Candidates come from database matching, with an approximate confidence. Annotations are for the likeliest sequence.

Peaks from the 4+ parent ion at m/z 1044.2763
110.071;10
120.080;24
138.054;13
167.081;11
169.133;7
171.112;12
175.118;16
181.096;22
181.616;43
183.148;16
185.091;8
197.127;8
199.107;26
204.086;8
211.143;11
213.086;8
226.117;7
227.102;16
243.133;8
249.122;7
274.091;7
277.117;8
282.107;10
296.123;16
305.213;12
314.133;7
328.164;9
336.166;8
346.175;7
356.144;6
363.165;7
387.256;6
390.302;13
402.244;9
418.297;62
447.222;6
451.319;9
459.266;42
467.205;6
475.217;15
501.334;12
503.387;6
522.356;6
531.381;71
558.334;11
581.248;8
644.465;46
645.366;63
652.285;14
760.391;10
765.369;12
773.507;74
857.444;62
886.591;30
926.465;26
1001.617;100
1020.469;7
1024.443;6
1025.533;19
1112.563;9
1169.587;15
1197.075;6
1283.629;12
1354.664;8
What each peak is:
imm. H	110.071
imm. F	120.080
int. LG	171.112
y1	175.118
int. PT-18	181.096
int. PI-28	183.148
int. DP-28	185.091
int. PT	199.107
int. PI	211.143
int. DP	213.086
int. EP	227.102
int. LE	243.133
int. TF	249.122
int. FE	277.117
int. DPT-18	296.123
whole tag	305.213
int. DPT	314.133
int. PTF-18	328.164
int. PTH	336.166
int. PTF	346.175
a1	390.302
y4	402.244
b1	418.297
y5	459.266
int. PTHM	467.205
int. PTFE	475.217
a2	503.387
b2	531.381
y6	558.334
int. PTHMN	581.248
b3	644.465
y7	645.366
int. PTHMNA	652.285
y8	760.391
b4	773.507
y9	857.444
b5	886.591
y10-98	926.465
b6	1001.617
y10	1024.443
y11-98	1025.533
y12-98	1112.563
y13-98	1169.587
y14-98	1283.629
y15-98	1354.664
Interpretation: (tmtpro)-LILELDPTFEPIPTHMNALGSQANGSVS(ph)PDSVGGGLR
Reliability: very strong
Modified residues: a TMTpro tag on the N-terminus and phosphorylation on S28
Chemical formula: C173[13C]7H291N46[15N]2O61PS
Calculated mass: 4173.0778 Da
Precursor mass error: -0.4 ppm
Bond coverage: 14 of 36
Taxon: Homo sapiens
Precursor neutral mass: 4173.076 Da

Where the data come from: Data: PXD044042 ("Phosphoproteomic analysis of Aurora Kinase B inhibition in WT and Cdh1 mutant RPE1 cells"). The sample is from Homo sapiens. The sample: strain: RPE1; material: cells; tmt mix: wild type and Cdh1 mutant, barasertib and untreated. Peptides were produced with trypsin as the protease. Acquired on Orbitrap Eclipse with HCD.